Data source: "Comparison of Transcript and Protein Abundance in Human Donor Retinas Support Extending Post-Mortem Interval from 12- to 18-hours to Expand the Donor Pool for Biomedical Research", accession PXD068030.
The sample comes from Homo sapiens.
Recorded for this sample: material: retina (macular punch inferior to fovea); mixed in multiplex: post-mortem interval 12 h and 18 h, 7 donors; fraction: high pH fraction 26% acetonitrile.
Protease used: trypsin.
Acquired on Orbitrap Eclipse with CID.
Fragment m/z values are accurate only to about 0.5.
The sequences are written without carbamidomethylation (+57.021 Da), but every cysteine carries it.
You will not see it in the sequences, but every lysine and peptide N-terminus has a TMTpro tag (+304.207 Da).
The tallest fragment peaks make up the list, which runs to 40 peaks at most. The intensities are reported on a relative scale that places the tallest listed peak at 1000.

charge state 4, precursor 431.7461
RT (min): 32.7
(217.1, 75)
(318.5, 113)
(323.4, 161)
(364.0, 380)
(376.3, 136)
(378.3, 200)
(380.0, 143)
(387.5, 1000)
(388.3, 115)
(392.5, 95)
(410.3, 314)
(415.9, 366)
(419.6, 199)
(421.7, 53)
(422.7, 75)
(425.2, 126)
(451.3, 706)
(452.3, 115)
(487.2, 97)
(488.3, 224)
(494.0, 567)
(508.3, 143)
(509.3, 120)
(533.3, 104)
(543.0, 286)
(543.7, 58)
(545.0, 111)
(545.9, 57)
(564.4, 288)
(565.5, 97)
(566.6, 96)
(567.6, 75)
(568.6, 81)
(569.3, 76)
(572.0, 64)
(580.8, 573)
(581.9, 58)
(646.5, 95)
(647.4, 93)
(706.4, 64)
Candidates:
- PFSN[Deamidated]SHNALK [very likely, 90%]
Modified residues: deamidation on N4 | Formula: C65[13C]14H124N16[15N]4O22 | Calculated monoisotopic mass: 1722.9550 Da | Matched intensity: 37% | Bond coverage: 6 of 9 | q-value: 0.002 | Protein's organism: Homo sapiens | Observed mass: 1722.955 Da | Order not fixed by the main ion series: P1-S3, N7-A8
Explained peaks: 451.3: y1, 580.8: b8^2, 364.0: y7^3, 564.4: y2, 488.3: b6^2, 419.6: b5^2, 452.3: y1 13C, 545.0: y7^2, 565.5: y2 13C, 487.2: y6^2, 572.0: b8-H2O^2